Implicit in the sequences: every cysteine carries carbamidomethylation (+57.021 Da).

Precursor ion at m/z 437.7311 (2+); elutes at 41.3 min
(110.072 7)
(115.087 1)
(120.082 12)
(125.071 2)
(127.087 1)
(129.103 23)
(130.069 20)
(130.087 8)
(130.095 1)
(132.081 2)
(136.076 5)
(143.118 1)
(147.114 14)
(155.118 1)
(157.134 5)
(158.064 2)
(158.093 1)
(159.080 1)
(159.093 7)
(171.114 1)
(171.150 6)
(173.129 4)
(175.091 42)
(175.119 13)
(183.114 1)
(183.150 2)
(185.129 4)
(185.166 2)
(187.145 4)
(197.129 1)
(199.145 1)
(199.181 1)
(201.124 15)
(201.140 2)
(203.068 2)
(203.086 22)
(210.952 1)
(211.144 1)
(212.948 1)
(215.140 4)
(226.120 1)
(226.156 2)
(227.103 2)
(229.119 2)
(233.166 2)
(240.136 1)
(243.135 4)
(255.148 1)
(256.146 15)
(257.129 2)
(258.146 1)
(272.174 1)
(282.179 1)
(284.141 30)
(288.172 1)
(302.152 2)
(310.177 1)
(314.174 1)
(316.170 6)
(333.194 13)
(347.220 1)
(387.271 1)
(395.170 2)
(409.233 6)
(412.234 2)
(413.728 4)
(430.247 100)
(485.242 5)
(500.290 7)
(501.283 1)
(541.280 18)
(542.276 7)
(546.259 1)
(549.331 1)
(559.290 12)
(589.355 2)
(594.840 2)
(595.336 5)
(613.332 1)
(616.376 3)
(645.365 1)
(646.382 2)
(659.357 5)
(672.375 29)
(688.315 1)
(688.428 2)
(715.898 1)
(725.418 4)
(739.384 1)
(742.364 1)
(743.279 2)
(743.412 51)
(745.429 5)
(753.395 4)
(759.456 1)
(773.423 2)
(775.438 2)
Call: MALEPWK [0.99]
Mods: none
Monoisotopic mass: 873.4419 Da
Matched intensity: 65%
Backbone bonds with an ion: 6 of 6
Protein match: Protein O-glucosyltransferase 3 (POGLUT3, Q7Z4H8)
Residues: 405-411
Protein's organism: Homo sapiens
Peak annotations: {"129.103": "y1-H2O", "130.087": "y1-NH3", "147.114": "y1", "157.134": "internal AL-CO", "159.093": "imm. W", "175.091": "a2", "185.129": "internal AL", "203.086": "b2", "215.140": "internal LE-CO", "227.103": "internal EP", "243.135": "internal LE", "256.146": "internal PW-CO", "284.141": "internal PW", "288.172": "a3", "314.174": "internal ALE", "316.170": "b3", "333.194": "y2", "412.234": "y3-H2O", "430.247": "y3", "541.280": "y4-H2O", "559.290": "y4", "672.375": "y5", "743.412": "y6"}

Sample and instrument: The biological source of the sample is Homo sapiens. Spectra were acquired by HCD fragmentation.